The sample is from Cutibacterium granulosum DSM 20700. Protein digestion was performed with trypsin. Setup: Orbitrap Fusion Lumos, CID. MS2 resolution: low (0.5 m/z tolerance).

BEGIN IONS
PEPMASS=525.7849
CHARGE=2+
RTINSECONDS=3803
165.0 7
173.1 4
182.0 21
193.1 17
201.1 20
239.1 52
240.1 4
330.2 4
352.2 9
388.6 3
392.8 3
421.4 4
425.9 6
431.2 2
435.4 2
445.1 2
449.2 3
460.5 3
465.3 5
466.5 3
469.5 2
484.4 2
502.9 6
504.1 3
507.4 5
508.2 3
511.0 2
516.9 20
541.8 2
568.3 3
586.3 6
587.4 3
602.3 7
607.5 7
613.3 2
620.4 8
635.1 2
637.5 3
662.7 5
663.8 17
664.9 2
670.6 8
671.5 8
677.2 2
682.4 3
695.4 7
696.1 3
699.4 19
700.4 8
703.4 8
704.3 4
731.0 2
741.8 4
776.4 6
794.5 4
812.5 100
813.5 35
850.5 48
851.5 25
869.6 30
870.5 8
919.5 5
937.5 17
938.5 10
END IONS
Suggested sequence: ISFTHILGY
Match confidence: 99%
Modified residues: none
Elemental formula: C51H75N11O13
Calculated mass: 1049.5546 Da
Matched intensity: 70%
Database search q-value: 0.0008
Species: Cutibacterium granulosum
Residues whose order the peaks leave open: none
Explained peaks:
m/z 173.1: a2
m/z 182.0: y1
m/z 201.1: b2
m/z 239.1: y2
m/z 330.2: b3-H2O
m/z 352.2: y3
m/z 431.2: b4-H2O
m/z 449.2: b4
m/z 465.3: y4
m/z 516.9: prec-H2O^2
m/z 568.3: b5-H2O
m/z 586.3: b5
m/z 587.4: b5 M+1
m/z 602.3: y5
m/z 699.4: b6
m/z 700.4: b6 M+1
m/z 703.4: y6
m/z 704.3: y6 M+1
m/z 794.5: b7-H2O
m/z 812.5: b7
m/z 813.5: b7 M+1
m/z 850.5: y7
m/z 869.6: b8
m/z 870.5: b8 M+1
m/z 919.5: y8-H2O
m/z 937.5: y8
m/z 938.5: y8 M+1